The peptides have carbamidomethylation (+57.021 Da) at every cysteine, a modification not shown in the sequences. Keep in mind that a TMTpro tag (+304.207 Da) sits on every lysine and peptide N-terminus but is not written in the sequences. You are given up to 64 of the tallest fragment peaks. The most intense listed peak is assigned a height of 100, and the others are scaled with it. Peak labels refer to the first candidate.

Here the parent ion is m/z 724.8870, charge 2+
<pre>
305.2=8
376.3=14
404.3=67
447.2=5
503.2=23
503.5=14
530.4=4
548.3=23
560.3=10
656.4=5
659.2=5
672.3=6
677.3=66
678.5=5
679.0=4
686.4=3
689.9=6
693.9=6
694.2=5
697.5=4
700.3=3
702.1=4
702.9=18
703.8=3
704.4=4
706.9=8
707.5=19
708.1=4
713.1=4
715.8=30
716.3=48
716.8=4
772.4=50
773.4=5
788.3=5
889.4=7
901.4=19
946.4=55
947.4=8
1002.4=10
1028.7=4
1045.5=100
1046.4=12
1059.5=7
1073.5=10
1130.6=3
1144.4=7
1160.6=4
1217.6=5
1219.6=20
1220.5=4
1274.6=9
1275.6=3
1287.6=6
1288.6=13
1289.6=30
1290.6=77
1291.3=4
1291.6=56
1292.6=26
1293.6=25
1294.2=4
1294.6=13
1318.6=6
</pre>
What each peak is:
ion	m/z
y4+	447.2
y5+ +T	548.3
y6+ +E	677.3
y8+ +PD	889.4
y9+ +G	946.4
y10+ +V	1045.5
b1+ +V	404.3
b2+ +V	503.2
b3+ +G	560.3
b5+ +PD	772.4
b6+ +E	901.4
b7+ +T	1002.4
b8+ +A	1073.5
b9+ +S	1160.6
b10+ +N	1274.6
y6-H2O+	659.2
a1+	376.3
parent-H2O++	716.3
b5+ M+1	773.4
y9+ M+1	947.4
y10+ M+1	1046.4
b10+ M+1	1275.6
Candidate: VVGPDETASNR (secure, 99%)
PTMs: only the fixed ones | Precursor mass error: +0.2 ppm | Matched intensity: 53% | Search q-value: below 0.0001 | Residues whose order the peaks leave open: P4-D5

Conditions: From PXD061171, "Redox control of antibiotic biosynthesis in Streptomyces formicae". The specimen is from Streptomyces formicae. Conditions of this sample: material: whole-cell biomass; medium: SFM agar; time: 5 days growth. Protease for the digest: trypsin. Recorded with CID fragmentation (instrument: Orbitrap Eclipse). Fragment tolerance: 0.5 m/z.